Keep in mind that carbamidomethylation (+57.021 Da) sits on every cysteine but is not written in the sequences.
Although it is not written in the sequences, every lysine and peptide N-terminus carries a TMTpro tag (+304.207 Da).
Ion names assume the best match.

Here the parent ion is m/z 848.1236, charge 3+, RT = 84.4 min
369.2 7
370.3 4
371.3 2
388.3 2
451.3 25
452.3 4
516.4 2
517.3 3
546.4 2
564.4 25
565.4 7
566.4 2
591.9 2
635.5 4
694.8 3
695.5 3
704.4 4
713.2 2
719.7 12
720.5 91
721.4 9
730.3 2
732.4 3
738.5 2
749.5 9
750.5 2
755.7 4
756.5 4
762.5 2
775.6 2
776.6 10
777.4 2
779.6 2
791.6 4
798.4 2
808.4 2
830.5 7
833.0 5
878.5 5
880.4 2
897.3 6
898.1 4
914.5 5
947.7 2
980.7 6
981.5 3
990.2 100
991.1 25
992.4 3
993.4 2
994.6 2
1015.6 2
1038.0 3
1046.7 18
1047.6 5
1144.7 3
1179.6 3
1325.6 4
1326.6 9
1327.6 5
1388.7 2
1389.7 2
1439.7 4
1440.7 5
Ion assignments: y1 451.3 | y1 isotope 452.3 | y2-H2O 546.4 | y2 564.4 | y2 isotope 565.4 | y3 635.5 | b4 704.4 | y4 749.5 | y4 isotope 750.5 | b11 2+ 776.6 | b12 2+ 833.0 | y5 878.5 | b6 914.5 | b15 2+ 990.2 | b7 1015.6 | b16 2+ 1046.7 | b8 1144.7 | b10 1388.7 | b10 isotope 1389.7
Sequences that fit:
#1 LDGNPITEDEYLENALK (0.90)
Explained intensity: 46% | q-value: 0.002 | Observed mass: 2541.349 Da

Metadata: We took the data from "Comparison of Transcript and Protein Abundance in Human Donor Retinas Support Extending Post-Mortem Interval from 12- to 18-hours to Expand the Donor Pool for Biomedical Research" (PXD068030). The sample originates from Homo sapiens. Conditions of this sample: material: retina (macular punch inferior to fovea); mixed in multiplex: post-mortem interval 12 h and 18 h, 7 donors; fraction: high pH fraction 22% acetonitrile. For digestion, trypsin was used. Run on Orbitrap Eclipse, fragmented with CID. Low-resolution MS/MS; allow 0.5 m/z on fragment masses.